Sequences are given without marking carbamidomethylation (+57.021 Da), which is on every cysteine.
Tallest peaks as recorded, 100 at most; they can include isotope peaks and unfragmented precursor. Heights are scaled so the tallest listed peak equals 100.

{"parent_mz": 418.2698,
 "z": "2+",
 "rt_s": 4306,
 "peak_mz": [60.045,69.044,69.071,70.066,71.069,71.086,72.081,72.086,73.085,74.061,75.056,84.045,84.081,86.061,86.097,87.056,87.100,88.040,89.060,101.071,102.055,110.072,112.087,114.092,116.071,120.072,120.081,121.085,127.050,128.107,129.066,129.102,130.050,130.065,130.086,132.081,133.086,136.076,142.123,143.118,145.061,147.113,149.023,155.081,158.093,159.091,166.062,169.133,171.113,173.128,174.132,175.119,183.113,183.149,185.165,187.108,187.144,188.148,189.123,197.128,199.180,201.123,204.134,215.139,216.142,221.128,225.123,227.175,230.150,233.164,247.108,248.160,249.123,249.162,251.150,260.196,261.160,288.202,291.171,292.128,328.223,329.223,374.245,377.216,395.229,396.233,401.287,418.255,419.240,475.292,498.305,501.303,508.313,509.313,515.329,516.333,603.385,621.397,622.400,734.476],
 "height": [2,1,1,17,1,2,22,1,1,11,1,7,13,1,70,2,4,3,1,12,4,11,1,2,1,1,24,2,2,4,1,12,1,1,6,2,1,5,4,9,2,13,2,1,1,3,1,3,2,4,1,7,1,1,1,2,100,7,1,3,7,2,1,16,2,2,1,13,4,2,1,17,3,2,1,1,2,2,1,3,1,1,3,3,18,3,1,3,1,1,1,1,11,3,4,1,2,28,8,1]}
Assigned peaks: y1 at 147.113, y2 at 248.160, y3 at 395.229, y4 at 508.313, y5 at 621.397, y6 at 734.476, b2 at 215.139, b3 at 328.223, y1-18 at 129.102, y1-17 at 130.086, y2-18 at 230.150, y3-18 at 377.216, y5-18 at 603.385, b2-18 at 197.128, a1 at 74.061, a2 at 187.144, int. II-28 at 199.180, int. FT-28 at 221.128, int. II at 227.175, int. LF-28 at 233.164, int. FT at 249.123, int. LF at 261.160, int. ILF at 374.245, int. ILFT at 475.292, imm(K-17) at 84.081, imm(L/I) at 86.097, imm(F) at 120.081, imm(L/I)+i at 87.100, imm(F)+i at 121.085, a2+i at 188.148, b2+i at 216.142, y2+i at 249.162, y3+i at 396.233, y4+i at 509.313, y5+i at 622.400
Rank 1: TIILFTK
Estimated confidence: 0.99
Chemical formula: C41H70N8O10
Bonds covered: 6 of 6
Organism: Homo sapiens
Order not shown by the fragments: none

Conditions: This one is from Homo sapiens. Digestion protease: trypsin. Which instrument and fragmentation? Q Exactive Plus and HCD.